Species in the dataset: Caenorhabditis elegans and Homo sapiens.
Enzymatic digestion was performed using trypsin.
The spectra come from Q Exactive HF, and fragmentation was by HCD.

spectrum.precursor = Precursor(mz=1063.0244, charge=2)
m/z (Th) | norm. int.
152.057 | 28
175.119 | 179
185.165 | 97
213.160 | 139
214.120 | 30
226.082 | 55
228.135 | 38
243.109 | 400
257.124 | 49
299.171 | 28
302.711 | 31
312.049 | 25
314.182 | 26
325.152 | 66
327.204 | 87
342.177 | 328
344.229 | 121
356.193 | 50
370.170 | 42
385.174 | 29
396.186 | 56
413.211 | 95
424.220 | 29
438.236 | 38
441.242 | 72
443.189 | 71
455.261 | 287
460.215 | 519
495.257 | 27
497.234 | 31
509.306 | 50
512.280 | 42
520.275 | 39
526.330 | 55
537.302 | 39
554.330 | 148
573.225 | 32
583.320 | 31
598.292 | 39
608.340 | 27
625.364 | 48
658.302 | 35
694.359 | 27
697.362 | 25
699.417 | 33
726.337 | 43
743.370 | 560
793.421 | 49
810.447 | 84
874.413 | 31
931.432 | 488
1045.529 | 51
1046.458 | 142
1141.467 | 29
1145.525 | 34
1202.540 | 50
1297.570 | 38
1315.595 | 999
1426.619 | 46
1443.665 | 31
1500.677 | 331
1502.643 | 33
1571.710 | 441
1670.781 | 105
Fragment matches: y1 +R at 175.119, y4 +P[+15.9949]GD at 460.215, y7 +P[+15.9949]GL at 743.370, y8 +M at 874.413, y9 +G at 931.432, y10 +D at 1046.458, y11 +V at 1145.525, y12 +G at 1202.540, y13 +P[+15.9949] at 1315.595, y13(2+) at 658.302, y14 +Q at 1443.665, y15 +G at 1500.677, y16 +A at 1571.710, y17 +V at 1670.781, b2 +IV at 213.160, b3 +N at 327.204, b4 +Q at 455.261, b5 +V at 554.330, b6 +A at 625.364, b8 +GQ at 810.447, y4-17 at 443.189, y7-17 at 726.337, y14-17 at 1426.619, b4-17 at 438.236, b5-17 at 537.302, b6-17 at 608.340, b8-17 at 793.421, a2 at 185.165, int(VN) at 214.120, int(QV) at 228.135, int(NQ) at 243.109, int(AGQ) at 257.124, int(QVA) at 299.171, int(VNQ) at 342.177, int(QVAG) at 356.193, int(AGQP[+15.9949]) at 370.170, int(P[+15.9949]GVD) at 385.174, int(NQVA) at 413.211
Ranking:
1. IVNQVAGQP[+15.9949]GVDGMP[+15.9949]GLP[+15.9949]GDR (prob. 0.75)
2. none of these (prob. 0.25)
Neutral mass: 2124.034 Da